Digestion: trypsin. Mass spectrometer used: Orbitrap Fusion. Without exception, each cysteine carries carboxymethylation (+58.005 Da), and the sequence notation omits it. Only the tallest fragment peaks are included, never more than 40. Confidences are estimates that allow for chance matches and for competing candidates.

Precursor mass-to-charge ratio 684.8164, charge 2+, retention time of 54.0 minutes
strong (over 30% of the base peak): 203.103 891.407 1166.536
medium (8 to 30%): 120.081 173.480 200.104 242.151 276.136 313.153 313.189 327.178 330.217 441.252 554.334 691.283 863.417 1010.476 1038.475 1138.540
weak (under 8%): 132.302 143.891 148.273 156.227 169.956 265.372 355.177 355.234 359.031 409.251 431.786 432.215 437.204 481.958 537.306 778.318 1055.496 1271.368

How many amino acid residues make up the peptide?
Its length is 11 residues.

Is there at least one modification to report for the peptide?
The answer is no.

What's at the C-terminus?
It is serine (S).

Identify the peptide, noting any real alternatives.
FRCPESLFQPS (0.99)

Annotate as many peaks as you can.
203.103: y2 +PS
691.283: b5
778.318: b6 +S
891.407: b7 +L
1038.475: b8 +F
1166.536: b9 +Q
313.153: y3-H2O
863.417: a7
1010.476: a8
1138.540: a9
276.136: internal-FQ
120.081: F immonium

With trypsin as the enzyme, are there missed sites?
1, located after R2.